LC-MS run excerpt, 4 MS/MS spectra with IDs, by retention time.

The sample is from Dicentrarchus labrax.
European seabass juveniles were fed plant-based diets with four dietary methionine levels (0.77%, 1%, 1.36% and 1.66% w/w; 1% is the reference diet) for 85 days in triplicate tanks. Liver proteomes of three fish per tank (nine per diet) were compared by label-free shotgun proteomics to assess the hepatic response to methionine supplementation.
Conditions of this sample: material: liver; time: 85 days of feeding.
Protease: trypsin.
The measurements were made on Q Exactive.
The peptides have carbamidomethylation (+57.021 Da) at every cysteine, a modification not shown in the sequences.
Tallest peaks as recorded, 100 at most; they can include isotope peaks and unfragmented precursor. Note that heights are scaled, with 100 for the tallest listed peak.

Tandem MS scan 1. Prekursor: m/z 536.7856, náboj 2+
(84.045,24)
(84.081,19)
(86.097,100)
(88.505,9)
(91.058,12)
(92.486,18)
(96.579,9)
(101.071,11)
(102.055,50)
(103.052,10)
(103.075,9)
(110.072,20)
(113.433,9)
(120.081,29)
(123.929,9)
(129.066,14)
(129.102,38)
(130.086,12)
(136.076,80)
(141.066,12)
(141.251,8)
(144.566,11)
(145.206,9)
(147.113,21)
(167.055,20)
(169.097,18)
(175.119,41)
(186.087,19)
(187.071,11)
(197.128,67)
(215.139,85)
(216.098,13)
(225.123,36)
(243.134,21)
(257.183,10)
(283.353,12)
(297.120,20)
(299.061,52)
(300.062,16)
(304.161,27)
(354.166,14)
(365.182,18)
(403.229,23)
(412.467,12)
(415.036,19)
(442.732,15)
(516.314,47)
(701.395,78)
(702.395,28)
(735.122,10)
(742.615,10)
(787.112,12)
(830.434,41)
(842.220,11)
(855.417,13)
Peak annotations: imm L/I = 86.097 | a2 = 215.139 | y6 = 701.395 | a1 = 102.055 | y4 = 516.314 | y7 = 830.434 | y1 = 175.119 | b2-H2O = 225.123 | y6 M+1 = 702.395 | y2 = 304.161 | imm E-H2O = 84.045 | y3 = 403.229 | b2 = 243.134 | internal-GQ = 186.087 | b3-H2O = 354.166 | internal-EG = 187.071 | imm Q = 101.071
Peptide call: ELEGQLVER [very high]
Mods: none; Protein: Coiled-coil domain-containing protein 127 (LOC127366899, A0A8P4K1R3); Residues: 167-175; Protein's organism: Dicentrarchus labrax; Observed mass: 1071.557 Da

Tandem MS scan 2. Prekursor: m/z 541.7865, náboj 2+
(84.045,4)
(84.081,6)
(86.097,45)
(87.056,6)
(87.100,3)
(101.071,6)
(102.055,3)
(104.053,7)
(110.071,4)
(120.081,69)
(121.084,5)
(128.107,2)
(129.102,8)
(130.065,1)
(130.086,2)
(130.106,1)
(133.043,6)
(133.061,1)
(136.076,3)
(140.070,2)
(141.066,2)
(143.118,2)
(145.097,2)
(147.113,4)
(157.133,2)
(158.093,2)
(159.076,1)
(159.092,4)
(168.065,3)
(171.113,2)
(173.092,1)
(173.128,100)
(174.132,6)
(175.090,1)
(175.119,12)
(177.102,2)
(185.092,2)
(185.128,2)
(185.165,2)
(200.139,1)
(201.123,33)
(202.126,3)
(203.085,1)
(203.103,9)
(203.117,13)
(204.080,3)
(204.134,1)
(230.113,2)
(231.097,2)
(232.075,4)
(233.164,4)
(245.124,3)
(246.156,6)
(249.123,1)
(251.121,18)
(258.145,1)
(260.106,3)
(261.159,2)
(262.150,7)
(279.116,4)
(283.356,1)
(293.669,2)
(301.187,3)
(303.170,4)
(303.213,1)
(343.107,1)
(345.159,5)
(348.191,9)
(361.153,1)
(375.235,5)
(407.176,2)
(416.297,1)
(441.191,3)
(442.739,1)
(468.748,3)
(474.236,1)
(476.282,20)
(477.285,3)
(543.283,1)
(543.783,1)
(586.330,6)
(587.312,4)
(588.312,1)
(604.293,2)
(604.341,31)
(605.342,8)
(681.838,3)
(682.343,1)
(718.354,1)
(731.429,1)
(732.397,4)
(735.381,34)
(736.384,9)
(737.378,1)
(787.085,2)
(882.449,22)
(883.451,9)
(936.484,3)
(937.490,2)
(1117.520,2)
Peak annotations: a2 = 173.128 | imm F = 120.081 | imm L/I = 86.097 | y6 = 735.381 | b2 = 201.123 | y5 = 604.341 | y7 = 882.449 | y4 = 476.282 | internal-FM-CO = 251.121 | y1 = 175.119 | y7 M+1 = 883.451 | b3 = 348.191 | y6 M+1 = 736.384 | y5 M+1 = 605.342 | y2 = 262.150 | imm M = 104.053 | imm Q = 101.071 | a2 M+1 = 174.132 | y5-H2O = 586.330 | imm F M+1 = 121.084 | y3 = 375.235 | y5-NH3 = 587.312 | imm Q-NH3 = 84.045 | internal-FM = 279.116 | internal-LF-CO = 233.164 | y4 M+1 = 477.285 | internal-MQ = 260.106 | y2-NH3 = 245.124 | b2 M+1 = 202.126 | imm L/I M+1 = 87.100 | internal-FMQ = 407.176 | y5-H2O++ = 293.669 | internal-LF = 261.159 | internal-QT = 230.113 | y1-NH3 = 158.093 | y6-NH3 = 718.354 | y5-NH3 M+1 = 588.312 | internal-MQT = 361.153 | internal-MQTL = 474.236
Peptide call: SLFMQTLSR [very high]
Mods: none; Protein: Coatomer subunit alpha (copa, A0A8C4DT67); Residues: 955-963; Protein's organism: Dicentrarchus labrax; Observed mass: 1081.558 Da

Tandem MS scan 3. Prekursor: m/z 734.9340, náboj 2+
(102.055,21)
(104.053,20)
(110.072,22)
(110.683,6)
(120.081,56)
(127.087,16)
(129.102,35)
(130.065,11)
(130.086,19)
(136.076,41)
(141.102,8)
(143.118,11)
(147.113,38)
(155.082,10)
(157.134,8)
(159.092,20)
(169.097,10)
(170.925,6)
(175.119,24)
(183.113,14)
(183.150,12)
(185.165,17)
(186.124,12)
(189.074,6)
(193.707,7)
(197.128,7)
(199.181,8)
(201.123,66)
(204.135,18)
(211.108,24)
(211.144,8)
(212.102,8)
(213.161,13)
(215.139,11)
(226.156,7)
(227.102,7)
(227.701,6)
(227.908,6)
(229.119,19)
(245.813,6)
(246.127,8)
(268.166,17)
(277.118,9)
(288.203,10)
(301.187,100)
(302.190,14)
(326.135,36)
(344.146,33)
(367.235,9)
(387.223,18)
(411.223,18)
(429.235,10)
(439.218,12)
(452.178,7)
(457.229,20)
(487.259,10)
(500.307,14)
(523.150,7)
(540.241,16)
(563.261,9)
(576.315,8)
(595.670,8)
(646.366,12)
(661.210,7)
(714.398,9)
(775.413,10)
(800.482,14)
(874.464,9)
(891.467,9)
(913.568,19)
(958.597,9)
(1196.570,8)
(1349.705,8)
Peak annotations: y3 = 301.187 | a2 = 201.123 | y1 = 147.113 | b3-H2O = 326.135 | y1-H2O = 129.102 | b3 = 344.146 | b2-H2O = 211.108 | a1 = 102.055 | b4 = 457.229 | y9 = 913.568 | y1-NH3 = 130.086 | b2 = 229.119 | y2 = 204.135 | internal-ITTA = 387.223 | internal-IPG = 268.166 | y3 M+1 = 302.190 | y8 = 800.482 | b4-H2O = 439.218 | y2-H2O = 186.124 | a4 = 429.235
Peptide call: EVDIVITTALIPGK [very high]
Mods: none; Observed mass: 1467.853 Da

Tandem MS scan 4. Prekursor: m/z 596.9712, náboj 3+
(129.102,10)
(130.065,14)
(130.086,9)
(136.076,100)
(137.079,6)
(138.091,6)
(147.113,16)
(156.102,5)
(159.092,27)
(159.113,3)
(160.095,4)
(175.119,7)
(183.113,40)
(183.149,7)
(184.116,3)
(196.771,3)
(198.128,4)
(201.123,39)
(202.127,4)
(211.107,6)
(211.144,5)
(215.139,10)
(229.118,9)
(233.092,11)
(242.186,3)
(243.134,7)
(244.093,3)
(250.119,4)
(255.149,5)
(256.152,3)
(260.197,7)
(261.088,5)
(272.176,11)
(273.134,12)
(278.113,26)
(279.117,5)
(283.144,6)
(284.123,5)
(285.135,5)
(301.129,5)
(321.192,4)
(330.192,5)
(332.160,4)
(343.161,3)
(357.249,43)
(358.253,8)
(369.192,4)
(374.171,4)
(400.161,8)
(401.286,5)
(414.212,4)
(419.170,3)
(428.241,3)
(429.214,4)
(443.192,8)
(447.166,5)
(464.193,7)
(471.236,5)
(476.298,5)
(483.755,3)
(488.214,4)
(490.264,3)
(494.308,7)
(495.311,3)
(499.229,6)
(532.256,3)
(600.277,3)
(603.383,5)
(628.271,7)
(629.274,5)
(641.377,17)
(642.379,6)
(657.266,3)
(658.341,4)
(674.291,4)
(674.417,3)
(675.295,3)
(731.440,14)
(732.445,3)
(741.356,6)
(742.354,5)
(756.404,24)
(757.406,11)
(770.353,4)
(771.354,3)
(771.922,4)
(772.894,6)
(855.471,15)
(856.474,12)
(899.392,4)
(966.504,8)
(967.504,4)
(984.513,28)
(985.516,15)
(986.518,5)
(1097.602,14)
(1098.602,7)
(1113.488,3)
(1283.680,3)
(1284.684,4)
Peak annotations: imm Y = 136.076 | y3 = 357.249 | a2 = 201.123 | y8 = 984.513 | imm W = 159.092 | internal-YN = 278.113 | y6 = 756.404 | y5 = 641.377 | y1 = 147.113 | y7 = 855.471 | y8 M+1 = 985.516 | y9 = 1097.602 | y7 M+1 = 856.474 | internal-NW-CO = 273.134 | y6 M+1 = 757.406 | internal-LE-CO = 215.139 | y1-H2O = 129.102 | b2 = 229.118 | y1-NH3 = 130.086 | y8-H2O = 966.504 | y3 M+1 = 358.253 | internal-DFH = 400.161 | y9 M+1 = 1098.602 | y2 = 260.197 | internal-PL-CO = 183.149 | internal-YNW = 464.193 | y4 = 494.308 | internal-LE = 243.134 | internal-VDFH = 499.229 | b2-H2O = 211.107 | imm Y M+1 = 137.079 | y5 M+1 = 642.379 | internal-NW = 301.129 | y8 M+2 = 986.518 | internal-FH = 285.135 | internal-PL = 211.144 | internal-YN M+1 = 279.117 | y4-H2O = 476.298 | y5++ = 321.192 | y8-H2O M+1 = 967.504 | a2 M+1 = 202.127 | b3-H2O = 374.171 | b4-H2O = 488.214 | imm W M+1 = 160.095 | y10 M+1 = 1284.684 | internal-YN-CO = 250.119 | b5-H2O = 674.291 | internal-WLE = 429.214 | internal-NWL = 414.212 | y7++ = 428.241 | y10 = 1283.680 | y4 M+1 = 495.311 | b5-H2O M+1 = 675.295 | y8-H2O++ = 483.755 | y2-H2O = 242.186
Peptide call: EVYNWLEVDFHPLK [very high]
Mods: none; Protein: Eukaryotic translation initiation factor 3 subunit A (EIF3A, A0A8C4EDK6); Residues: 389-402; Protein's organism: Dicentrarchus labrax; Observed mass: 1787.892 Da